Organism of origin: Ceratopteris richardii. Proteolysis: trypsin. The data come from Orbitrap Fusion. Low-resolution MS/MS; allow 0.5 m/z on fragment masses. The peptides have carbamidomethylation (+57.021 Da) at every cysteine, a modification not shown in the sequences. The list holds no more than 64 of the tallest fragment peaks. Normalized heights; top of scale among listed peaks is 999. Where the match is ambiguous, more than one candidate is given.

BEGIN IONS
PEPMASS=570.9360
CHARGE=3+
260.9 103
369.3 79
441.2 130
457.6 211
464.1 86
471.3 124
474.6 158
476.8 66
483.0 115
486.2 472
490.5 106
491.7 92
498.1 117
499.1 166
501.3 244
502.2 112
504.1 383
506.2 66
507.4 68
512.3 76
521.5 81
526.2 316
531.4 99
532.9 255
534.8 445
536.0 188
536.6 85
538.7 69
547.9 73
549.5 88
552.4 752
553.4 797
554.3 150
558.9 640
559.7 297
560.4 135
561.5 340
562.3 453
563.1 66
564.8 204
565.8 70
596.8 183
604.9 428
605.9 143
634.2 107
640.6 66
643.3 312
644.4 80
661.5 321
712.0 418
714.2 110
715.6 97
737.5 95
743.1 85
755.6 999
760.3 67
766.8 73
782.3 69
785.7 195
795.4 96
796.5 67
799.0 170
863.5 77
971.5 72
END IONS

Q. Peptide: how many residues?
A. A total of 16 residues.

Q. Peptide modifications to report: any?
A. Negative.

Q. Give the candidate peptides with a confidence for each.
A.
1. NSSTLHYGHAAAPNDR 99%

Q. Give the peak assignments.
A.
m/z 501.3: y(4)
m/z 643.3: y(6)
m/z 714.2: y(7)
m/z 536.6: y(10)++
m/z 604.9: y(11)++
m/z 661.5: y(12)++
m/z 712.0: y(13)++
m/z 755.6: y(14)++
m/z 504.1: y(14)+++
m/z 799.0: y(15)++
m/z 499.1: b(9)++
m/z 534.8: b(10)++
m/z 486.2: b(5)-NH3
m/z 561.5: b(11)-H2O++
m/z 644.4: y(6) 13C

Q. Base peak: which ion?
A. m/z 755.6 corresponds to y(14)++, i.e. the last 14 residues (STLHYGHAAAPNDR), charge 2+.

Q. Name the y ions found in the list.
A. y4, y6, y7, y10, y11, y12, y13, y14 and y15.

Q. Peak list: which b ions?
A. b9 and b10.